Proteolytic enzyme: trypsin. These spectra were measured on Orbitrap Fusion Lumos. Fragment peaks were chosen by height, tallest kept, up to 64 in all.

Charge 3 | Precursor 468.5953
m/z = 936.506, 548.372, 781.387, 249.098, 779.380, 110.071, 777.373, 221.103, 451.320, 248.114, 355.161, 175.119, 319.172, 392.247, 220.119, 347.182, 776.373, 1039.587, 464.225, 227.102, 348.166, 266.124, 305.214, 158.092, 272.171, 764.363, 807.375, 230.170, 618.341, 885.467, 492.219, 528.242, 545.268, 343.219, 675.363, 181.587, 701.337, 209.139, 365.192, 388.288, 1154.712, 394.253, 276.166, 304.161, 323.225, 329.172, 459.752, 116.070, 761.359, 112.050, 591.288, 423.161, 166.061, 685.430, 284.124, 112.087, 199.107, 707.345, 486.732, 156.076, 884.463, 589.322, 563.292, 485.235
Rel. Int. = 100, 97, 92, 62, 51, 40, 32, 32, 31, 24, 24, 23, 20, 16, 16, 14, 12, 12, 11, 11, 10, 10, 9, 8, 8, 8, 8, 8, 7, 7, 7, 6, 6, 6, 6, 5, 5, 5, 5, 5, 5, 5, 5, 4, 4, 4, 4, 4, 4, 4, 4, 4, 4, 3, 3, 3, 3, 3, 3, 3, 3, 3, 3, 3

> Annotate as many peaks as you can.
- y2, 548.372
- b2-NH3, 249.098
- immonium H, 110.071
- y1, 451.320
- b2-H2O, 248.114
- int PEQ, 355.161
- b3-H2O, 347.182
- y6, 1039.587
- b3-NH3, 348.166
- b2, 266.124
- whole tag, 305.214
- int PEQH, 492.219
- y3(2+), 343.219
- b6-H2O, 701.337
- b3, 365.192
- b5, 591.288
- y3, 685.430
- a5, 563.292

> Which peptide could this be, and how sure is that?
QHVPEQHPK(tmtpro) (prob. 0.99)

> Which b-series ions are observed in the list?
b2, b3 and b5.